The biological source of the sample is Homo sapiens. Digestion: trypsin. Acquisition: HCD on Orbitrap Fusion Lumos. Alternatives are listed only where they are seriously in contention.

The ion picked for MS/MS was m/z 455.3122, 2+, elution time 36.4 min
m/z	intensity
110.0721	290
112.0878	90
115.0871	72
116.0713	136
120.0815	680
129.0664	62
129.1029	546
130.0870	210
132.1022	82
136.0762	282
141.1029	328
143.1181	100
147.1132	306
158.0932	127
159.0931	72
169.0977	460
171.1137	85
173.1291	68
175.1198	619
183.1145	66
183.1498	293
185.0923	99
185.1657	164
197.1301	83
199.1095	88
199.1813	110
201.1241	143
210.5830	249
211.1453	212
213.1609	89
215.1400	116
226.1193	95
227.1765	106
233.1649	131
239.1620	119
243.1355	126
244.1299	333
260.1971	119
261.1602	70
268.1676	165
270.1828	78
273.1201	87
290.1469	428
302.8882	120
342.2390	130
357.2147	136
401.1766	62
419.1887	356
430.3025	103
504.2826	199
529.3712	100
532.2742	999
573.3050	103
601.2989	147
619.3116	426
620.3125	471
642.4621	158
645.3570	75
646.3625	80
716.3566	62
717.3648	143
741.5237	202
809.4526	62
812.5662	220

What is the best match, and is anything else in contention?
PAVIVGLLK - 99%

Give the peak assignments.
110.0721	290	?
112.0878	90	?
115.0871	72	?
116.0713	136	?
120.0815	680	?
129.0664	62	?
129.1029	546	y(1)-H2O+
130.0870	210	y(1)-NH3+
132.1022	82	?
136.0762	282	?
141.1029	328	a(2)+
143.1181	100	?
147.1132	306	y(1)+
158.0932	127	?
159.0931	72	?
169.0977	460	b(2)+
171.1137	85	?
173.1291	68	?
175.1198	619	?
183.1145	66	?
183.1498	293	?
185.0923	99	?
185.1657	164	?
197.1301	83	?
199.1095	88	?
199.1813	110	?
201.1241	143	?
210.5830	249	?
211.1453	212	?
213.1609	89	?
215.1400	116	?
226.1193	95	?
227.1765	106	?
233.1649	131	?
239.1620	119	?
243.1355	126	?
244.1299	333	?
260.1971	119	y(2)+
261.1602	70	?
268.1676	165	b(3)+
270.1828	78	?
273.1201	87	?
290.1469	428	?
302.8882	120	?
342.2390	130	?
357.2147	136	?
401.1766	62	?
419.1887	356	?
430.3025	103	y(4)+
504.2826	199	?
529.3712	100	y(5)+
532.2742	999	?
573.3050	103	?
601.2989	147	?
619.3116	426	?
620.3125	471	?
642.4621	158	y(6)+
645.3570	75	?
646.3625	80	?
716.3566	62	?
717.3648	143	?
741.5237	202	y(7)+
809.4526	62	?
812.5662	220	y(8)+

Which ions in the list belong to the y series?
y1, y2, y4, y5, y6, y7 and y8.